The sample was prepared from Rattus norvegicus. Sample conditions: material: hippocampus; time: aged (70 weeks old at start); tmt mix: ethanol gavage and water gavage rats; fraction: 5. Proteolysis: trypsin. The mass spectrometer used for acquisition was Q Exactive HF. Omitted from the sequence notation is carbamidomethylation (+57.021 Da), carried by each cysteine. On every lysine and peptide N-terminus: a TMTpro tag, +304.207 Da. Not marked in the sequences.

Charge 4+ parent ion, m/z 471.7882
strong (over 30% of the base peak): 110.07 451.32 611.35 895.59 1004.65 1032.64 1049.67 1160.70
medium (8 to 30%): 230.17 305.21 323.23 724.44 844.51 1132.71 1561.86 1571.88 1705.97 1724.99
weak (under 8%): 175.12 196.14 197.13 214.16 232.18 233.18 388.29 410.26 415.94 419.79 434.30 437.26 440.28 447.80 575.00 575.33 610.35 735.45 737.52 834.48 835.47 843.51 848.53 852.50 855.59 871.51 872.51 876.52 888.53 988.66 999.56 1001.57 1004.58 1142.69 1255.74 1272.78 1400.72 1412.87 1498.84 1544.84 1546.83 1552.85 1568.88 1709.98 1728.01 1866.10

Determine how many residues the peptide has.
Residue count: 8.

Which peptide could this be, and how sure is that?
{"KTGHQICK": "99%"}

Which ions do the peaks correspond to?
451.32 -> y(1)+; 611.35 -> y(2)+; 724.44 -> y(3)+; 852.50 -> y(4)+; 737.52 -> b(1)+; 419.79 -> b(2)++; 895.59 -> b(3)+; 1032.64 -> b(4)+; 1160.70 -> b(5)+; 434.30 -> y(1)-NH3+; 834.48 -> y(4)-H2O+; 835.47 -> y(4)-NH3+; 1142.69 -> b(5)-H2O+; 1004.65 -> a(4)+; 1132.71 -> a(5)+; 110.07 -> H immonium; 305.21 -> tag ion